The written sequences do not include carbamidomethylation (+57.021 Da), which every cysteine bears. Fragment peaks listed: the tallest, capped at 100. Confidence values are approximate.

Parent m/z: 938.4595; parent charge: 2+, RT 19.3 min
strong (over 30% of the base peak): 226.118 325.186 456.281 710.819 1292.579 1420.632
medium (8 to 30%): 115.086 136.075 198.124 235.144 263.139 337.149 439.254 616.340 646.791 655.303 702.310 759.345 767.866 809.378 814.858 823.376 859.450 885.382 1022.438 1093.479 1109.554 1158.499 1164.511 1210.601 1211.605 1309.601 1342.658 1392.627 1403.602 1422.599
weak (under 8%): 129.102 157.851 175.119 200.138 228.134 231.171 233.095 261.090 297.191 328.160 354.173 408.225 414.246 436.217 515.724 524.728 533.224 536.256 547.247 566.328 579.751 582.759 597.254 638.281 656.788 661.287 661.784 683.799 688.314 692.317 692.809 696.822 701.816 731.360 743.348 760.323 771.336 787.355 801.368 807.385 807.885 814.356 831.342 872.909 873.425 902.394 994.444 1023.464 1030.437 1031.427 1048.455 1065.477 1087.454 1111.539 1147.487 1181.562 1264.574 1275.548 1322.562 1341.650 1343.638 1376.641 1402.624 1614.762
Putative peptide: VYAGNEHNHAAQQPQVL
Assignment confidence: high, 99%
Mods: none
Elemental formula: C81H122N26O26
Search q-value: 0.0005
Cleavage: one end was not made by the enzyme
Stretches of unproven order: V1-Y2, A3-H7
Assigned peaks:
- y2, 231.171
- y4, 456.281
- y15++, 807.385
- b2, 263.139
- b7, 771.336
- b8, 885.382
- b9, 1022.438
- b10, 1093.479
- b10++, 547.247
- b11, 1164.511
- b11++, 582.759
- b12, 1292.579
- b12++, 646.791
- b13, 1420.632
- b13++, 710.819
- b14++, 759.345
- b15++, 823.376
- b16++, 872.909
- y4-NH3, 439.254
- b11-NH3, 1147.487
- b12-NH3, 1275.548
- b12-NH3++, 638.281
- b13-H2O, 1402.624
- b13-NH3, 1403.602
- b13-H2O++, 701.816
- b13-NH3++, 702.310
- b15-NH3++, 814.858
- a2, 235.144
- a7, 743.348
- a9, 994.444
- a10, 1065.477
- a12, 1264.574
- internal-QP-CO, 198.124
- internal-QV-CO, 200.138
- internal-QP, 226.118
- internal-QV, 228.134
- internal-PQV, 325.186
- internal-AQQ, 328.160
- internal-QQP, 354.173
- immonium Y, 136.075
- y15++ M+1, 807.885

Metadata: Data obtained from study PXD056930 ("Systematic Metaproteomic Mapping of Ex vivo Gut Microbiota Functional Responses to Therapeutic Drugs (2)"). The study tests how 312 therapeutic compounds affect the metaproteomes of six ex vivo cultured human gut microbiota, looking at functional redundancy and antimicrobial resistance proteins. This deposit holds two label-free runs from the drug-screen plates. Sample details: organism: human gut metagenome; material: feces (ex vivo cultured gut microbiota). Protease used: trypsin. Mass spectrometer: Orbitrap Exploris 480. Fragmentation method: HCD.